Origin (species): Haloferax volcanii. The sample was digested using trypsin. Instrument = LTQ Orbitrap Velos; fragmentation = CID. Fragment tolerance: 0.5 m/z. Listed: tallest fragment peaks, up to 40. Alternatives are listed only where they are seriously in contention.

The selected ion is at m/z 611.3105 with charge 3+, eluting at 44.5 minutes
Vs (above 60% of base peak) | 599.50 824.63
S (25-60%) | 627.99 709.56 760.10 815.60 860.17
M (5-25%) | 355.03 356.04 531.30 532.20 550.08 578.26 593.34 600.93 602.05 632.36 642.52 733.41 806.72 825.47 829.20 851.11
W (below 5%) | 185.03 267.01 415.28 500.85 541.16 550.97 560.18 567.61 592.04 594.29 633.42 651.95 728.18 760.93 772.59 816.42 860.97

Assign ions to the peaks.
531.30	y5
632.36	y6 +T
733.41	y7 +T
599.50	y11(2+)
627.99	y12(2+) +G
709.56	y13(2+) +Y
760.10	y14(2+) +T
824.63	y15(2+) +E
860.17	y16(2+) +A
185.03	b2 +LA
415.28	b4 +ET
578.26	b5 +Y
500.85	b9(2+)
600.93	b11(2+) +VT
815.60	y15-H2O(2+)
550.08	y10(2+) or y15(3+)

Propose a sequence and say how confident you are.
#1 LAETYGVEHVTTGDALR	0.99

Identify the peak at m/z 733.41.
m/z 733.41 = y7; the last 7 residues (TTGDALR), charge 1+.